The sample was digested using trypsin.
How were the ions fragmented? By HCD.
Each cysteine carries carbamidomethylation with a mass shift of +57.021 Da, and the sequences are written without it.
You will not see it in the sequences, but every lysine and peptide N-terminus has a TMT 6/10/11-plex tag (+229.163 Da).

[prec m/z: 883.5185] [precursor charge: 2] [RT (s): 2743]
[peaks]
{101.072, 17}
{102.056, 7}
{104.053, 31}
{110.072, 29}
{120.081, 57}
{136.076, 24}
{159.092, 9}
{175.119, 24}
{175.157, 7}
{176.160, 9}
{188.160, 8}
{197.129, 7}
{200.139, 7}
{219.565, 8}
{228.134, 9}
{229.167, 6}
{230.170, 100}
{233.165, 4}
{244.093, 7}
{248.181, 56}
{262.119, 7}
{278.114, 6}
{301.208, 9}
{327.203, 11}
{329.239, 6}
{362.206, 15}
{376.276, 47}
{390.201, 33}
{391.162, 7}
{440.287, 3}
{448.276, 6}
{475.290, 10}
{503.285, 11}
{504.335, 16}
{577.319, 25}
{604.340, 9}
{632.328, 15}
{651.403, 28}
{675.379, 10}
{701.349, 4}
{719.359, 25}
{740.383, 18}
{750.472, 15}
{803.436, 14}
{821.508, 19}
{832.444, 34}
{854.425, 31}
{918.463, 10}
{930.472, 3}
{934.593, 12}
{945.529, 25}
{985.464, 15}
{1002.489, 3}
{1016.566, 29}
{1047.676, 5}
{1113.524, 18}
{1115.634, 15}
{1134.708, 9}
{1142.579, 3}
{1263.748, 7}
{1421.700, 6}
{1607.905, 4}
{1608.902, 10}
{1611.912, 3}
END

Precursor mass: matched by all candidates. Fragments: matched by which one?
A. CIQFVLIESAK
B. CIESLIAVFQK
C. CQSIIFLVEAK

B
Ion matches (b and y): 4 for A, 17 for B and 2 for C.

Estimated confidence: high, 99%
Annotation: imm(Q) = 101.072, imm(E) = 102.056, imm(F) = 120.081, whole tag = 230.170, a1 = 362.206, y1 = 376.276, b1 = 390.201, a2 = 475.290, b2 = 503.285, y2 = 504.335, b3 = 632.328, y3 = 651.403, b4-H2O = 701.349, b4 = 719.359, y4 = 750.472, y5 = 821.508, b5 = 832.444, y6 = 934.593, b6 = 945.529, b7 = 1016.566, y7 = 1047.676, b8 = 1115.634, y8 = 1134.708, y9 = 1263.748